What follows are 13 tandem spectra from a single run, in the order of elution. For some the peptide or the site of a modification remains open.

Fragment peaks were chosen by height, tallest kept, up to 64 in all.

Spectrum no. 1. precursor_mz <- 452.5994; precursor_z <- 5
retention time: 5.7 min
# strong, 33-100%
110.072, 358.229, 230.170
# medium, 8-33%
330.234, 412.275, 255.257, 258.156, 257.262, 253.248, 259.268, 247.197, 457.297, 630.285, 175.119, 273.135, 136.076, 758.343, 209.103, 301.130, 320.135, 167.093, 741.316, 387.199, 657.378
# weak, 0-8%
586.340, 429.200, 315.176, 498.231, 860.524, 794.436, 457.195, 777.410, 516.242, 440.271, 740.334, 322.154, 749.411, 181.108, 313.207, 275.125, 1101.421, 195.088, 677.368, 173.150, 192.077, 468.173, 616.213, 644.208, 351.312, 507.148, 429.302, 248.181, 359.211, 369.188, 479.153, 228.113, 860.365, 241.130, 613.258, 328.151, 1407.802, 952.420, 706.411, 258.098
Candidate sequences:
* [+229.1629]-QVEAHHYC[+45.9877]GHQNEEM[+15.9949]R, 0.90
Species: Pisum sativum
Interpreted peaks: 110.072: immonium H; 136.076: immonium Y; 175.119: y1; 230.170: intact tag; 258.156: y2-CH4SO; 322.154: y2; 330.234: a1; 358.229: b1; 387.199: y3-CH4SO; 429.302: a2; 440.271: b2-NH3; 457.297: b2; 507.148: int HYC[+45.9877]G; 516.242: y4-CH4SO; 586.340: b3; 630.285: y5-CH4SO; 657.378: b4; 758.343: y6-CH4SO; 777.410: b5-NH3; 794.436: b5; 952.420: y8-CH4SO; 1101.421: y9-CH4SO

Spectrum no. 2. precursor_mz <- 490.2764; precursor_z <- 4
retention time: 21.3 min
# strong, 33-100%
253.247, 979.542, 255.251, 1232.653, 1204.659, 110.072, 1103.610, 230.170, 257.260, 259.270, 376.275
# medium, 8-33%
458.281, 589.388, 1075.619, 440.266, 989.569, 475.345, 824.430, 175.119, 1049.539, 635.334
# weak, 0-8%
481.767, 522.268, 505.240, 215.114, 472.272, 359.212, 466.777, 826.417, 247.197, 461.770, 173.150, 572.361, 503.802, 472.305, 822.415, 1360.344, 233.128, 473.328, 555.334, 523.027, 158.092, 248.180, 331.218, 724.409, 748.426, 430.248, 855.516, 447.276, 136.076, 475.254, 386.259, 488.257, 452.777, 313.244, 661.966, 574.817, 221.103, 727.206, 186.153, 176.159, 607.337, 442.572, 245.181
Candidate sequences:
* [+229.1629]-EESK[+229.1629]GNEHNVK[+229.1629], 0.90
Chemical formula: C75[13C]12H143N20[15N]3O27
Species: Pisum sativum
Order taken from the database: S3-K4
Interpreted peaks: 110.072: immonium H; 230.170: intact tag; 331.218: a1; 359.212: b1; 376.275: y1; 466.777: b4(2+); 475.345: y2; 488.257: b2; 572.361: y3-NH3; 589.388: y3; 989.569: b5; 1075.619: a6; 1103.610: b6; 1204.659: a7; 1232.653: b7

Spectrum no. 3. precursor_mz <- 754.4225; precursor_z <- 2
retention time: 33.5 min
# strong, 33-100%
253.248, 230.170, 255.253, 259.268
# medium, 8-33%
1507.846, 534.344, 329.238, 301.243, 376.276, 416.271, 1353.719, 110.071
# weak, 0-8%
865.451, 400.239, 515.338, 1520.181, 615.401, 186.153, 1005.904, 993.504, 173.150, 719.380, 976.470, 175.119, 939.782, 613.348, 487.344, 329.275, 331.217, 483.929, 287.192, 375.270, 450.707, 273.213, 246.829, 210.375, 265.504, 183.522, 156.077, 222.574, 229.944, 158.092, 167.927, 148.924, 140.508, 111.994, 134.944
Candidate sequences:
* [+229.1629]-VSVQSEDGTK[+229.1629], 0.85
Chemical formula: C58[13C]8H112N14[15N]2O23
Species: Pisum sativum
Order taken from the database: S5-D7, G8-T9
Interpreted peaks: 230.170: intact tag; 301.243: a1; 329.238: b1; 376.276: y1; 416.271: b2; 487.344: a3; 515.338: b3; 534.344: y3; 865.451: y6; 976.470: y7-NH3; 993.504: y7

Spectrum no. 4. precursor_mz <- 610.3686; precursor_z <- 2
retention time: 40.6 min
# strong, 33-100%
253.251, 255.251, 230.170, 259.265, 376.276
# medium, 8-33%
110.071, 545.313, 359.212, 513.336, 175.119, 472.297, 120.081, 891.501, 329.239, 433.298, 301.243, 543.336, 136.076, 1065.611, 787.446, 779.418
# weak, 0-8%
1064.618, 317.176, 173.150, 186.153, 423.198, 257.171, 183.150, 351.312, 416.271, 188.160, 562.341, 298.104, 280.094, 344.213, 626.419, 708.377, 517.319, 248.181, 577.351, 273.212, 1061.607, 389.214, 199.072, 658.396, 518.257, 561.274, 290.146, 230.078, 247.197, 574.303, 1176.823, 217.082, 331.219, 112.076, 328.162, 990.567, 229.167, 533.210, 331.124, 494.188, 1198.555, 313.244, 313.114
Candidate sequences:
* [+229.1629]-VSELEGK[+229.1629], 0.80
Interpreted peaks: 230.170: intact tag; 301.243: a1; 329.239: b1; 376.276: y1; 416.271: b2; 433.298: y2; 517.319: a3; 545.313: b3; 562.341: y3; 658.396: b4; 787.446: b5; 891.501: y6

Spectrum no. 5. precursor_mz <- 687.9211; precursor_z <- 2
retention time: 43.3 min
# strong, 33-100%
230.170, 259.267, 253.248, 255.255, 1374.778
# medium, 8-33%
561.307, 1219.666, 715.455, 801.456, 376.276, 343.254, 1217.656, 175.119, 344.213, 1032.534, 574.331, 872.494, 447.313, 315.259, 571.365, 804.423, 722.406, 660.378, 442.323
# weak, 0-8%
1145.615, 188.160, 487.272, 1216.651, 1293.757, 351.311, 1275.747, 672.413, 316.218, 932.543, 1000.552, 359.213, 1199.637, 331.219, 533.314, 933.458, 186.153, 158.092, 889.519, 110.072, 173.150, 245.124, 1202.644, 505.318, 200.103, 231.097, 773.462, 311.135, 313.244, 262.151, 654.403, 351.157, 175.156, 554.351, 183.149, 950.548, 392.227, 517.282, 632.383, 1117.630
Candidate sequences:
* [+229.1629]-TTEVPIEK[+229.1629], 0.55
Interpreted peaks: 230.170: intact tag; 331.219: b1; 376.276: y1; 505.318: y2; 533.314: a3; 561.307: b3; 632.383: a4; 660.378: b4; 715.455: y4
Likely also present: [+229.1629]-LVETEAQLSR, 2+, precursor 687.89. Ions: 175.119: y1; 262.151: y2; 442.323: b2; 571.365: b3; 574.331: y5; 672.413: b4; 801.456: b5; 804.423: y7; 872.494: b6; 933.458: y8; 1000.552: b7; 1032.534: y9

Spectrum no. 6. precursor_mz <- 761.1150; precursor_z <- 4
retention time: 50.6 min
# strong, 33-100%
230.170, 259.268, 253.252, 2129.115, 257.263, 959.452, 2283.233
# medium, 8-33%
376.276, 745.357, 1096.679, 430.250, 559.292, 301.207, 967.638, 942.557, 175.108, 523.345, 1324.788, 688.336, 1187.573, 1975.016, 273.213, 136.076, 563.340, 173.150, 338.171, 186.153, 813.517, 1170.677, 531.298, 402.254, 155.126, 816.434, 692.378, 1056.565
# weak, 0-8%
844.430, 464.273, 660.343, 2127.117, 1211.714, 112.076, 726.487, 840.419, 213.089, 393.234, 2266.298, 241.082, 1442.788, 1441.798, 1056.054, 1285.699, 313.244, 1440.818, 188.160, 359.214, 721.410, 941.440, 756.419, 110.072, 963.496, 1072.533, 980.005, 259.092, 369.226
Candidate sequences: no confident match

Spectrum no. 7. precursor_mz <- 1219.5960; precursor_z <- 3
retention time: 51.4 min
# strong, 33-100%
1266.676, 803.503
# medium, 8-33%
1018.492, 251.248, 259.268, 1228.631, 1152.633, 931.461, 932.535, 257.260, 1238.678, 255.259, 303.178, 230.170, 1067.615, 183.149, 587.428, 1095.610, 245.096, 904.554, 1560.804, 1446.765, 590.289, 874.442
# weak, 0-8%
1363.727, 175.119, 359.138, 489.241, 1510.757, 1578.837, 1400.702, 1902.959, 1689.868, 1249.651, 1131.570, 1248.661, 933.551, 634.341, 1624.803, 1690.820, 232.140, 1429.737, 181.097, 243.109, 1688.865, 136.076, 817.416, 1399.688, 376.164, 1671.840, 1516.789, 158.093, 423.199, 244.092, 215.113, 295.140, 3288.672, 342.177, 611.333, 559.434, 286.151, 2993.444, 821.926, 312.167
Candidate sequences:
* [+229.1629]-K[+229.1629]TDEYGNPM[+15.9949]NQVDQYGNPISGGGGLTGEAGR, 0.99
Chemical formula: C148[13C]8H244N42[15N]2O55S
Species: Pisum sativum
Order taken from the database: T2-D3, E4-Y5, Q11-D13, Q14-Y15, G16-N17, G23-L25, G27-E28
Interpreted peaks: 136.076: immonium Y; 158.093: y1-NH3; 175.119: y1; 215.113: y2-NH3; 230.170: intact tag; 232.140: y2; 243.109: int NQ; 244.092: int DQ; 245.096: int PM[+15.9949]; 286.151: y3-NH3; 303.178: y3; 342.177: int NQV; 359.138: int NPM[+15.9949]; 489.241: y5; 559.434: a1; 587.428: b1; 590.289: y6; 803.503: b3; 817.416: y9; 874.442: y10; 931.461: y11; 1018.492: y12; 1067.615: a5; 1095.610: b5; 1131.570: y13; 1152.633: b6; 1228.631: y14; 1238.678: a7; 1248.661: b7-H2O; 1249.651: b7-NH3; 1266.676: b7; 1363.727: b8; 1399.688: y16; 1446.765: b9-CH4SO; 1510.757: b9; 1560.804: b10-CH4SO; 1624.803: b10; 1688.865: b11-CH4SO; 1689.868: b11-CH4SO 13C; 1690.820: y18; 1902.959: b13-CH4SO

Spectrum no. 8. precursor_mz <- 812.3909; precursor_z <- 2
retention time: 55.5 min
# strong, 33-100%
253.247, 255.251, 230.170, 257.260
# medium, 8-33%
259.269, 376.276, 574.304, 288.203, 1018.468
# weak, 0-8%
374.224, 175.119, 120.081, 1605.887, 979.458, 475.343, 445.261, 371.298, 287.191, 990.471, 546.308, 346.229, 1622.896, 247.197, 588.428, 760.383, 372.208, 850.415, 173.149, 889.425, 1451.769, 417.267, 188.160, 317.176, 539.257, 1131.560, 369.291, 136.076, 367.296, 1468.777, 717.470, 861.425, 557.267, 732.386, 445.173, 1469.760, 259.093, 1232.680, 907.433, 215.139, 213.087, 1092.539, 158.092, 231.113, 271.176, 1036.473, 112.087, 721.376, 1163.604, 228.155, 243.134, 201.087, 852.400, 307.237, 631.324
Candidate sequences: no reliable match

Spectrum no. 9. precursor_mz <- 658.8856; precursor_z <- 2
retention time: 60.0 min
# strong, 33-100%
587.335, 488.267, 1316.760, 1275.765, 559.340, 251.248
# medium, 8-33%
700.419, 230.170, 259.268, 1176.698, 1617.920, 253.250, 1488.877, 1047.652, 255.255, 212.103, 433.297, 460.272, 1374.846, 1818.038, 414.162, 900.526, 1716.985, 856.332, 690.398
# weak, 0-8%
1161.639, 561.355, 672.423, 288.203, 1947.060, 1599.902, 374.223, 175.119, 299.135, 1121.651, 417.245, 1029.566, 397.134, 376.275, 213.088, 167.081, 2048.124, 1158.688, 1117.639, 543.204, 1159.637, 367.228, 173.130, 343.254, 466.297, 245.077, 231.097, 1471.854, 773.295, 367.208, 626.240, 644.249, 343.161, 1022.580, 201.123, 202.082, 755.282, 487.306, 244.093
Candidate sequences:
* [+229.1629]-LTVEIDELR, 0.70
Interpreted peaks: 175.119: y1; 230.170: intact tag; 288.203: y2; 343.254: b1; 417.245: y3; 900.526: b6; 1029.566: b7; 1316.760: precursor
Likely also present: [+229.1629]-GSNVIPNSDETETVENVVEK[+229.1629]EQGK[+229.1629], 5+, precursor 658.75. Ions: 374.223: b2; 376.275: y1; 433.297: y2; 488.267: b3; 561.355: y3; 587.335: b4; 690.398: y4; 700.419: b5; 1047.652: y5; 1176.698: y6; 1275.765: y7; 1488.877: y9; 1617.920: y10; 1716.985: y11; 1818.038: y12; 2048.124: y14

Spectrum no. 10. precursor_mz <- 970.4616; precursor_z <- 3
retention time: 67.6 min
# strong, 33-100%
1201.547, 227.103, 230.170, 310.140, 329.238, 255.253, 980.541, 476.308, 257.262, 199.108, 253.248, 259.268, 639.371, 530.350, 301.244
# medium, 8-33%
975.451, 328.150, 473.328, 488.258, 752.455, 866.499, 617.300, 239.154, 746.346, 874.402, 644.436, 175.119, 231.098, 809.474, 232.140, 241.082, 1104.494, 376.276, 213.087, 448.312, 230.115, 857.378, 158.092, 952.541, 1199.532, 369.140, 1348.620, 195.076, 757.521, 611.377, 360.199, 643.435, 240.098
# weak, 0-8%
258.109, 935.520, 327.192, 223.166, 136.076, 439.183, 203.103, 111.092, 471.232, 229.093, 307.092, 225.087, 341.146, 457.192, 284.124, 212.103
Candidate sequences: no reliable match

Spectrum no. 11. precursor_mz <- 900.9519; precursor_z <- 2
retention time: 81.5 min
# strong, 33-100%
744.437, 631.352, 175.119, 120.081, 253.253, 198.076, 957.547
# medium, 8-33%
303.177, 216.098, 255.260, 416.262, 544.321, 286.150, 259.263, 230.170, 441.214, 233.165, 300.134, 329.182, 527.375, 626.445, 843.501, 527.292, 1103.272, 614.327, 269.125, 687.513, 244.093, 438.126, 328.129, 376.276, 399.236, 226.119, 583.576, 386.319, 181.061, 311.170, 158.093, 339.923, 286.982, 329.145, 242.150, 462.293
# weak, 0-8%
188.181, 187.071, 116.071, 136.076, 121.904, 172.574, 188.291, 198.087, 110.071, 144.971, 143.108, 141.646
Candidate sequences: no peptide assigned

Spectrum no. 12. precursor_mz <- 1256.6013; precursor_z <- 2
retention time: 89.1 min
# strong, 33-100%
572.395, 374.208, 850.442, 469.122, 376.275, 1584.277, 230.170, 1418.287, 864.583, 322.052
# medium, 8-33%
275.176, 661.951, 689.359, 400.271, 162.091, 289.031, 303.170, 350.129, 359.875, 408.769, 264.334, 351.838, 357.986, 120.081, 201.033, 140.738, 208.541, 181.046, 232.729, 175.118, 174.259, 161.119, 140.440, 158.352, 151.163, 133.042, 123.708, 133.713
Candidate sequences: unidentified

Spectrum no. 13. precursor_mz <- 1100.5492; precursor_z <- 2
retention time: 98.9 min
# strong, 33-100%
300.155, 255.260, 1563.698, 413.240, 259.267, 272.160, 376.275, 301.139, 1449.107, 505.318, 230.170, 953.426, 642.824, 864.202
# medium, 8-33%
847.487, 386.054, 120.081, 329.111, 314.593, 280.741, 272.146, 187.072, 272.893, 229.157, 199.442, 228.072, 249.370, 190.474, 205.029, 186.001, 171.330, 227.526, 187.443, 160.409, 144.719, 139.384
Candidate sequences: not identified

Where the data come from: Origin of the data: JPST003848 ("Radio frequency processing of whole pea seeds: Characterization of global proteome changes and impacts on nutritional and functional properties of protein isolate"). The biological material was derived from Lathyrus oleraceus subsp. oleraceus. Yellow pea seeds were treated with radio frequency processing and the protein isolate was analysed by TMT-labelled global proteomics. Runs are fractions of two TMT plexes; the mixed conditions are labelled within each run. The sample: material: seed protein isolate. Proteins were subjected to digestion with trypsin. Tandem mass spectra were obtained on Q Exactive.